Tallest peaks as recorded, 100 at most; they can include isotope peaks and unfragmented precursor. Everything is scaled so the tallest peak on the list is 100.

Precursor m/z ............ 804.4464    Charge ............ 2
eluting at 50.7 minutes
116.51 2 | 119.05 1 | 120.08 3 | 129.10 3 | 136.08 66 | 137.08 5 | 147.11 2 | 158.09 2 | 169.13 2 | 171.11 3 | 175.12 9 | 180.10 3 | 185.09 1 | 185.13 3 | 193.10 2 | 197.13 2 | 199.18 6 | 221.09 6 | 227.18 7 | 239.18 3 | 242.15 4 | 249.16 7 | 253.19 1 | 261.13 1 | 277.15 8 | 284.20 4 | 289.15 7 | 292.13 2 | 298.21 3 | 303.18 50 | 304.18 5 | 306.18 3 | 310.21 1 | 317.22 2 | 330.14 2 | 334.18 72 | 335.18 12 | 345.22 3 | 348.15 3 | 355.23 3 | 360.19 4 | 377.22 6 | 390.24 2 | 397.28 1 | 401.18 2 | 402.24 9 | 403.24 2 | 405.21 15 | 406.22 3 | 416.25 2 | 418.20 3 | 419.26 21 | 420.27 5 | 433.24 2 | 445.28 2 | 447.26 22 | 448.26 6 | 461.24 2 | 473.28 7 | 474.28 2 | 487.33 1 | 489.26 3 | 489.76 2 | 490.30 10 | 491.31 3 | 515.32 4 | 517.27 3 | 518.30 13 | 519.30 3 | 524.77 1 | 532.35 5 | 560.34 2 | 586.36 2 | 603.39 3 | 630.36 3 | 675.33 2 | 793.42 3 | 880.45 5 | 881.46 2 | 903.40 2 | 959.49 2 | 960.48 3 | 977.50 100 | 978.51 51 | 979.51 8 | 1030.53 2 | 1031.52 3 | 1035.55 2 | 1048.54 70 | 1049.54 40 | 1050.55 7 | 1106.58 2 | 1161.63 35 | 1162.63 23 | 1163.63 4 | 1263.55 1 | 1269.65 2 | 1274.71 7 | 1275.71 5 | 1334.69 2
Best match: LGYLIAPSYIVDGAR [0.99]
Mods: none; Precursor mass error: +3.9 ppm; Intensity explained: 82%; Backbone bonds with an ion: 12 of 14; Protein: Aminotransferase (Cthe_2793, A3DJ63); Order taken from the database: L1-G2, G13-A14
Annotated peaks: 977.50 y9, 334.18 b3, 1048.54 y10, 136.08 imm Y, 978.51 y9 isotope, 303.18 y3, 1049.54 y10 isotope, 1161.63 y11, 1162.63 y11 isotope, 447.26 b4, 419.26 a4, 335.18 b3 isotope, 175.12 y1, 277.15 int YL, 979.51 y9 2nd isotope, 1050.55 y10 2nd isotope, 227.18 int LI, 1274.71 y12, 249.16 int YL-CO, 221.09 int GY, 199.18 int LI-CO, 448.26 b4 isotope, 532.35 a5, 880.45 y8, 1275.71 y12 isotope, 420.27 a4 isotope, 304.18 y3 isotope, 137.08 imm Y isotope, 1163.63 y11 2nd isotope, 960.48 y9-NH3, 489.26 y9++, 171.11 b2, 298.21 int LIA, 1031.52 y10-NH3, 348.15 int PSY, 630.36 y6, 185.13 int IA, 517.27 y5, 418.20 y4, 306.18 a3, 793.42 y7, 193.10 int GY-CO, 461.24 int PSYI, 560.34 b5, 959.49 y9-H2O, 881.46 y8 isotope, 489.76 y9++ isotope, 1030.53 y10-H2O, 390.24 int YLI, 401.18 y4-NH3, 675.33 int PSYIVD, 330.14 int PSY-H2O, 158.09 y1-NH3, 524.77 y10++, 185.09 int PS
Probably mixed in: GAIVYAGVDYEAILR (2+, m/z 805.44): 242.15 b3, 1035.55 y9, 1106.58 y10, 1269.65 y11

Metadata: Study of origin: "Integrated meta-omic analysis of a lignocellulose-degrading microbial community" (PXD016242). The sample: organism: SEM1b microbial consortium (Ruminiclostridium thermocellum, Coprothermobacter proteolyticus, Methanothermobacter thermautotrophicus and others); material: cells from culture; medium: spruce cellulose medium; time: 23 h. Proteins were cut into peptides with trypsin. MS2 spectra: HCD, acquired on Q Exactive.